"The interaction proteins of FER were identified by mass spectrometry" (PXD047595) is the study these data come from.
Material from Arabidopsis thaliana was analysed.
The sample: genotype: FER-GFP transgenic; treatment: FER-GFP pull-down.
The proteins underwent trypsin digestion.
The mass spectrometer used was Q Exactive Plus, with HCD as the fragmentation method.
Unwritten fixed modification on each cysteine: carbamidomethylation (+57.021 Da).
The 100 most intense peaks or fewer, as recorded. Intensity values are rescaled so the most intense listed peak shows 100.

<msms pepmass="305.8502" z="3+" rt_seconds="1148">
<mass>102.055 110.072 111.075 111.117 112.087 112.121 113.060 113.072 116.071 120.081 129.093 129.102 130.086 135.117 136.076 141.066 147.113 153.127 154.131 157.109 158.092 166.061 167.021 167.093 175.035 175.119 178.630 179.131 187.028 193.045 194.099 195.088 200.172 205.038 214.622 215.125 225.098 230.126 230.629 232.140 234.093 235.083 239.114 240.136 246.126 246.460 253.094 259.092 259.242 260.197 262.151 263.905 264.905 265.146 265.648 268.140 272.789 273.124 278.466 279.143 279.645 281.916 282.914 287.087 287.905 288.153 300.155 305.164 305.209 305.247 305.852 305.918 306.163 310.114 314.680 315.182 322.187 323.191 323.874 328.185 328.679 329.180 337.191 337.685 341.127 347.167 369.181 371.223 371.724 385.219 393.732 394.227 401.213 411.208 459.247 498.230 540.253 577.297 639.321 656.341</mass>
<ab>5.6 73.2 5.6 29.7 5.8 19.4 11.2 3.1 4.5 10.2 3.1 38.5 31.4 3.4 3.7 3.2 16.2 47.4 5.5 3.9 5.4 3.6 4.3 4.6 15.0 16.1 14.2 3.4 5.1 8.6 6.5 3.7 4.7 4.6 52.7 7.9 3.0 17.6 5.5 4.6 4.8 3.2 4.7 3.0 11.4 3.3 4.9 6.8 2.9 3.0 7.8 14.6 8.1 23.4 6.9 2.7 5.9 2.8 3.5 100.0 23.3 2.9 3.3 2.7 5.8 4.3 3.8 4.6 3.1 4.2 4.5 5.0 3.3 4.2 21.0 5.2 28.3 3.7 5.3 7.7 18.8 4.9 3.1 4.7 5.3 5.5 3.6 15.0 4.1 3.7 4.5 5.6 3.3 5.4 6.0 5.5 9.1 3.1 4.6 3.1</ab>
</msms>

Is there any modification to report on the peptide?
None to report.

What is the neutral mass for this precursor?
Neutral mass = 3 × (m/z − 1.00728) = 914.529 Da.

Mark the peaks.
- 147.113: y1 +K
- 260.197: y2 +I
- 157.109: b2^2 +RR
- 214.622: b3^2 +D
- 279.143: b4^2 +E
- 328.679: b5^2 +V
- 385.219: b6^2 +I
- 129.102: y1-18
- 130.086: y1-17
- 411.208: b3-17
- 540.253: b4-17
- 639.321: b5-17
- 305.852: parent^3
- 102.055: Imm-E
- 112.087: Imm-R-17
- 215.125: b3^2 M+1
- 279.645: b4^2 M+1
- 329.180: b5^2 M+1

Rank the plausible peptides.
{"RRDEVIK": "good"}

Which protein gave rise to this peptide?
Isoleucine--tRNA ligase, cytoplasmic (At4g10320, F4JLM5), residues 105 to 111; number of other genes with the same peptide: 4.

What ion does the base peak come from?
It is b4^2 at m/z 279.143: the first 4 residues (RRDE), charge 2+.

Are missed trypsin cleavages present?
Yes; the enzyme missed 2, after R1 and R2.

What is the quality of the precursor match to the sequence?
Theoretical m/z = 305.8505, thus error = -1.1 ppm.